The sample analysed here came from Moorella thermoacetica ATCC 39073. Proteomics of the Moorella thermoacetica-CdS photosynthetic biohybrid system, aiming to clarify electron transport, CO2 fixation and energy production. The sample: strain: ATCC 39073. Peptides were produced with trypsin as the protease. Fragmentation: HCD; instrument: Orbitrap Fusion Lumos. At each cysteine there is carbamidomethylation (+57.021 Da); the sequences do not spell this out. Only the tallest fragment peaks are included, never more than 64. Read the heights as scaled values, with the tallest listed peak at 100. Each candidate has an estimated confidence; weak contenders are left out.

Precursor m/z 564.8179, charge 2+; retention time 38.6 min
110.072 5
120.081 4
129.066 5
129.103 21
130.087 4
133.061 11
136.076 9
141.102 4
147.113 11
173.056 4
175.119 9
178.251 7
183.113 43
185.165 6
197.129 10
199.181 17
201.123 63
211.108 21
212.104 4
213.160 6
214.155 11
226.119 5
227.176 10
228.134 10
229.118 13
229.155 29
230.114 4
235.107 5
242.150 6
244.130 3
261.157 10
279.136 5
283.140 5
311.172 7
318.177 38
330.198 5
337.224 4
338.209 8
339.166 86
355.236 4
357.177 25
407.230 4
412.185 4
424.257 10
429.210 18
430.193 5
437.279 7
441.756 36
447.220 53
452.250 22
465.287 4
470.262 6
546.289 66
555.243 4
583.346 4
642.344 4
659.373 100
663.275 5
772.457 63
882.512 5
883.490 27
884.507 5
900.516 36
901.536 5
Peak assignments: {"y1-H2O": 129.103, "y1-NH3": 130.087, "y1": 147.113, "internal LV-CO": 185.165, "internal IL-CO": 199.181, "a2": 201.123, "b2-H2O": 211.108, "internal LV": 213.160, "internal QI-CO": 214.155, "internal IL": 227.176, "internal VQ": 228.134, "b2": 229.118, "internal QI": 242.150, "y2-NH3": 244.130, "y2": 261.157, "y3": 318.177, "b3-H2O": 339.166, "internal QIL": 355.236, "b3": 357.177, "y4-H2O": 429.210, "y4-NH3": 430.193, "y8-H2O 2+": 441.756, "y4": 447.220, "b4-H2O": 452.250, "b4": 470.262, "y5": 546.289, "b5": 583.346, "y6-NH3": 642.344, "y6": 659.373, "y7": 772.457, "y8-H2O": 882.512, "y8-NH3": 883.490, "y8": 900.516}
Best candidate: EVQILVEGNK - near certain, 99%
PTMs: none
Error: +2.3 ppm
Explained intensity: 77%
Bonds covered: 8 of 9
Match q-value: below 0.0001
Neutral mass: 1127.621 Da
Order taken from the database: E1-V2